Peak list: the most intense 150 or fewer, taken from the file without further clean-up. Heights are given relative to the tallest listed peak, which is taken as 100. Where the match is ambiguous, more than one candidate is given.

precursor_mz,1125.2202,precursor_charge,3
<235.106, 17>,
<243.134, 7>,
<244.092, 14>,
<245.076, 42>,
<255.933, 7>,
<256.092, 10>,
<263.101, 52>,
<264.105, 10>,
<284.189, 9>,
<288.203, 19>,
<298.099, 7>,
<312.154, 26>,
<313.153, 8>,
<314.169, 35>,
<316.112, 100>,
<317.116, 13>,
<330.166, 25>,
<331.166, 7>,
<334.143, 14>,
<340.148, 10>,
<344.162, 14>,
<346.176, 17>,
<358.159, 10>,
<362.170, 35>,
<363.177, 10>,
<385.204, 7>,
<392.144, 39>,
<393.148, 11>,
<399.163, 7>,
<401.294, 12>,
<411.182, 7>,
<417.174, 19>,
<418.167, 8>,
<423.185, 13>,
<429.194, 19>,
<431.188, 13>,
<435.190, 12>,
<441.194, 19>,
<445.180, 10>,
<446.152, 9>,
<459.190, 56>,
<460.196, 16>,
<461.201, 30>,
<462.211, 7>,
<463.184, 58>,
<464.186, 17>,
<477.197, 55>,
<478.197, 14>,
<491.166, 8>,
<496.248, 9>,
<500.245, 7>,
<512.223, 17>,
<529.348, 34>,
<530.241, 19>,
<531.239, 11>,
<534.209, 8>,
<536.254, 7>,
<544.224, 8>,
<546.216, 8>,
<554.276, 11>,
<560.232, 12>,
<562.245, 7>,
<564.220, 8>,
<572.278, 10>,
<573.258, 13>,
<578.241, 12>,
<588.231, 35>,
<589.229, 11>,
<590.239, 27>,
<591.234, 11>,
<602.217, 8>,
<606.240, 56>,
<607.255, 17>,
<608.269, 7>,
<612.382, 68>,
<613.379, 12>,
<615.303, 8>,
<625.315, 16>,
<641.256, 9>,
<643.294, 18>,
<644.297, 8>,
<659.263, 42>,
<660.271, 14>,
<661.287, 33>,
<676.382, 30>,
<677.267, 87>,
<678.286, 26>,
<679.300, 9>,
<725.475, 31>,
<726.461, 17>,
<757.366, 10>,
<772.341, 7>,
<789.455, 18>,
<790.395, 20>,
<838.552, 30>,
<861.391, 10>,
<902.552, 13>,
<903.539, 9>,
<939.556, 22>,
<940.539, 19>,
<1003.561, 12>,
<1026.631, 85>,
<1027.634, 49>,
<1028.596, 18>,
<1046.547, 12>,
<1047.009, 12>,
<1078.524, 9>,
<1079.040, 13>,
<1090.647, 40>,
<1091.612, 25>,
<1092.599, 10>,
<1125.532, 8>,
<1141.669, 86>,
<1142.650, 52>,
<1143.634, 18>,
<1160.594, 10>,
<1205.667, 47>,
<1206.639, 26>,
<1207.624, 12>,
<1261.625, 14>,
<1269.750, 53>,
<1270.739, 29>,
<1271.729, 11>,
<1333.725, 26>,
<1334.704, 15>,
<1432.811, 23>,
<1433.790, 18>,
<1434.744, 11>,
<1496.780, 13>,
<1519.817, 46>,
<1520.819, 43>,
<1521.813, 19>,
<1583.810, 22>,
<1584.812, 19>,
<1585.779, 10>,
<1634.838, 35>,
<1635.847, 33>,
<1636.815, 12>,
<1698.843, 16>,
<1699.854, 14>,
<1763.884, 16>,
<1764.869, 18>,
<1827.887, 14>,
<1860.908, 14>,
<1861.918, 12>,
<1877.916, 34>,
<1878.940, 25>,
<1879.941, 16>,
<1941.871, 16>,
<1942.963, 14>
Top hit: (ac)-TAFDEAIAELDTLNEDSYKDSTLIM(ox)QLLR
How sure: 0.90
Modifications: acetylation on the N-terminus and oxidation on M25; Elemental formula: C146H233N35O54S; Precursor error: +3.1 ppm; Backbone bonds with an ion: 16 of 28; Protein match: 14-3-3 protein theta (Ywhaq, P68254); Protein positions: 194-222; Organism: Mus musculus; Neutral mass: 3372.639 Da; Order taken from the database: T1-F3, I7-A8, E9-N14, D16-Y18, S21-T22, L28-R29
Assignments:
ion	m/z
internal DEA	316.112
b6	677.267
y9-CH4SO	1026.631
y5-CH4SO	612.382
internal AFDE	463.184
b4-H2O	459.190
b5	606.240
b4	477.197
y11-CH4SO	1269.750
y9-CH4SO M+1	1027.634
y10	1205.667
b6-H2O	659.263
y9	1090.647
internal FDE	392.144
b5-H2O	588.231
internal EAI	314.169
b3	362.170
y4	529.348
y7-CH4SO	838.552
y5	676.382
internal LDT-H2O	312.154
y11	1333.725
internal LDT	330.166
y12-CH4SO	1432.811
y2	288.203
internal DEAI	429.194
y6	789.455
internal AFDE M+1	464.186
y14	1698.843
b4-H2O M+1	460.196
b3-H2O	344.162
b6-H2O M+1	660.271
y15	1827.887
b4 M+1	478.197
y14 M+1	1699.854
y7	902.552
internal DEA M+1	317.116
a5	578.241
y3	401.294
internal FDE M+1	393.148
b5-H2O M+1	589.229
internal ELD-H2O	340.148
internal ELD	358.159
b3 M+1	363.177
b8	861.391
internal NEDS	446.152
internal EAIA	385.204
b7-H2O	772.341
internal LDT M+1	331.166

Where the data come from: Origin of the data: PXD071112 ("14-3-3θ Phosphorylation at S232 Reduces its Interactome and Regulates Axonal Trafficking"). The sample under study is from Mus musculus. Cortex lysed in 0.5% NP-40 buffer, anti-14-3-3θ immunoprecipitation on Dynabeads, SDS-PAGE lane cut into three molecular mass fractions, in-gel trypsin digestion, nanoLC-MS/MS on an Orbitrap Velos Pro, SEQUEST search. Conditions of this sample: material: cerebral cortex; genotype: Cre control; sex: female; time: 3 months of age; extract: anti-14-3-3θ immunoprecipitation. Proteolytic enzyme: trypsin. The instrument in this experiment was LTQ Orbitrap Velos; ions were fragmented by HCD.